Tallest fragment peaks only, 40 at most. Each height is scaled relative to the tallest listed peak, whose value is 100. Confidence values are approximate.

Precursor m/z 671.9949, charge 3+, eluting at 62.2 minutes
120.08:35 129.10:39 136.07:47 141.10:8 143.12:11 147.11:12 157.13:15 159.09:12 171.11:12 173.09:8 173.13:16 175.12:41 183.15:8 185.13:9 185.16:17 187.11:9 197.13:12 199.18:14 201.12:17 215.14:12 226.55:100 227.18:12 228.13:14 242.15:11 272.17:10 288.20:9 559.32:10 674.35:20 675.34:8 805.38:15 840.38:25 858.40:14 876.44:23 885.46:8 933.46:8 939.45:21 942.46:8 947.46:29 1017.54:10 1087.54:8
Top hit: VNRPDEEVQAAMDEAALR
Probability correct: 0.99
Modifications: none | Precursor mass error: +2.1 ppm | Matched intensity: 29% | Cleavages seen: 9 of 17 | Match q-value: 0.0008 | Observed mass: 2012.963 Da
Assignments:
- y1, 175.12
- y2, 288.20
- y5, 559.32
- y6, 674.35
- y7, 805.38
- y8, 876.44
- y9, 947.46
- b7, 840.38
- b8, 939.45
- y8-H2O, 858.40

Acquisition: Conditions of this sample: material: tomb wall material. Digestion: trypsin. Analysis was carried out on Orbitrap Exploris 480.